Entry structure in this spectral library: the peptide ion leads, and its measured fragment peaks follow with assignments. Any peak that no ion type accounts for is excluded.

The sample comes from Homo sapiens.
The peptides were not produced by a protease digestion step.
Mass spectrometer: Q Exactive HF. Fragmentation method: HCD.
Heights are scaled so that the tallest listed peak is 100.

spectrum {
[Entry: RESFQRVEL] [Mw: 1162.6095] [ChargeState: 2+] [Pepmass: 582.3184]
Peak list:
84.046 ... 19 imm. E-H2O
86.098 ... 57 imm. L/I
101.072 ... 12 imm. Q
102.056 ... 21 imm. E
112.088 ... 10 imm. R-NH3
120.082 ... 17 imm. F
132.103 ... 24 y1
243.137 ... 21 y2-H2O
286.154 ... 9 b2
373.186 ... 6 b3
394.199 ... 7 b6-NH3^2
402.713 ... 25 b6^2
508.258 ... 6 b8-NH3^2
516.769 ... 41 b8^2
520.255 ... 11 b4
573.313 ... 11 precursor-H2O^2
573.804 ... 100 precursor-NH3^2
787.391 ... 13 b6-NH3
878.480 ... 16 y7
886.459 ... 12 b7-NH3
1007.523 ... 13 y8
}
Conf.: 0.99

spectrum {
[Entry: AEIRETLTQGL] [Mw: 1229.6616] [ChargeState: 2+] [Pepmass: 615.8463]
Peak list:
86.098 ... 100 imm. L/I
101.072 ... 37 imm. Q
102.056 ... 9 imm. E
132.103 ... 50 y1
171.115 ... 9 y2-H2O
173.094 ... 15 a2
186.089 ... 8 internal QG
187.146 ... 4 internal TL-CO
189.125 ... 54 y2
197.130 ... 5 internal TL-H2O
201.089 ... 19 b2
212.105 ... 12 internal TQ-H2O
215.141 ... 5 internal TL
230.115 ... 31 internal TQ
243.136 ... 4 internal EI
287.137 ... 6 internal TQG
299.174 ... 29 y3-H2O
316.189 ... 7 internal TLT
317.185 ... 12 y3
401.206 ... 7 y4-NH3
418.233 ... 5 y4
448.749 ... 10 b8-H2O^2
457.757 ... 9 b8^2
512.780 ... 6 b9-H2O^2
541.295 ... 4 b10-H2O^2
550.297 ... 6 b10^2
599.321 ... 5 b5
672.369 ... 4 a6
682.358 ... 6 b6-H2O
700.367 ... 21 b6
785.457 ... 19 a7
813.453 ... 41 b7
886.507 ... 8 a8
896.492 ... 24 b8-H2O
914.501 ... 29 b8
1014.567 ... 7 a9
1042.561 ... 21 b9
1099.584 ... 12 b10
}
Conf.: 0.99

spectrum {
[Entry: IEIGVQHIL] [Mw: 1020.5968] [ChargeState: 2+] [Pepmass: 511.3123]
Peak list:
72.082 ... 14 imm. V
86.098 ... 100 imm. L/I
101.072 ... 2 imm. Q
102.056 ... 4 imm. E
110.073 ... 8 imm. H
132.103 ... 5 y1
143.119 ... 2 internal IG-CO
171.114 ... 2 internal IG
215.141 ... 45 a2
223.157 ... 3 internal HI-CO
243.136 ... 45 b2
245.188 ... 3 y2
251.152 ... 6 internal HI
266.127 ... 3 internal QH
325.190 ... 7 y6-NH3^2
365.196 ... 3 internal VQH
379.212 ... 2 internal QHI
382.248 ... 11 y3
390.245 ... 3 y7^2
422.218 ... 9 internal GVQH
492.299 ... 3 y4-H2O
493.280 ... 7 y4-NH3
666.399 ... 12 y6
759.424 ... 2 b7-H2O
777.433 ... 3 b7
779.484 ... 9 y7
908.524 ... 3 y8
}
Conf.: 0.99